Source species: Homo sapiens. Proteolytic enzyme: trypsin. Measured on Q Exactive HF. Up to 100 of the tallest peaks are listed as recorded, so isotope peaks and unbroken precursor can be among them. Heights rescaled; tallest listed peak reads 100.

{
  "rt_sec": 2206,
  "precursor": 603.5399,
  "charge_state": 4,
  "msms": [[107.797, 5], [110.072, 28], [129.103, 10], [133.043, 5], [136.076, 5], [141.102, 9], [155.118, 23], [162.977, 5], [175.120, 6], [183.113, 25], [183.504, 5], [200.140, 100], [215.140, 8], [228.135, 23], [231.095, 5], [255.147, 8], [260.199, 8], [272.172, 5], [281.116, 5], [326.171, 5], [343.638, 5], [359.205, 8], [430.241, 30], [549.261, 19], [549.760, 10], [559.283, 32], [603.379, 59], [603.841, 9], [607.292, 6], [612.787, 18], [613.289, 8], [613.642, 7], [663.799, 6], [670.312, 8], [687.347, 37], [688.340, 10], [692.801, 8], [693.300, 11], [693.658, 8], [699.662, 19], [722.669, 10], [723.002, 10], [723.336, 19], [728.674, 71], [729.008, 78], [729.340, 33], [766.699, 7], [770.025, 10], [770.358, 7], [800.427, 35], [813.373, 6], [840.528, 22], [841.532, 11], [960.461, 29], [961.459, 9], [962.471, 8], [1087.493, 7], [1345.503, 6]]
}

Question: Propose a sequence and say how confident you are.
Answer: NLSEENRDKLDHC(+57.02)LQEASPR - 99%

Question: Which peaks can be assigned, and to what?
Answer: 175.120 [y1], 272.172 [y2], 359.205 [y3], 430.241 [y4], 559.283 [y5], 687.347 [y6], 800.427 [y7], 960.461 [y8], 549.261 [y9++], 613.642 [y15+++], 699.662 [y17+++], 728.674 [y18+++], 228.135 [b2], 255.147 [y2-NH3], 670.312 [y6-NH3], 200.140 [a2], 110.072 [imm(H)], 133.043 [imm(C(cam))], 549.760 [y9++ iso1], 729.008 [y18+++ iso1], 729.340 [y18+++ iso2], 961.459 [y8 iso1], 962.471 [y8 iso2]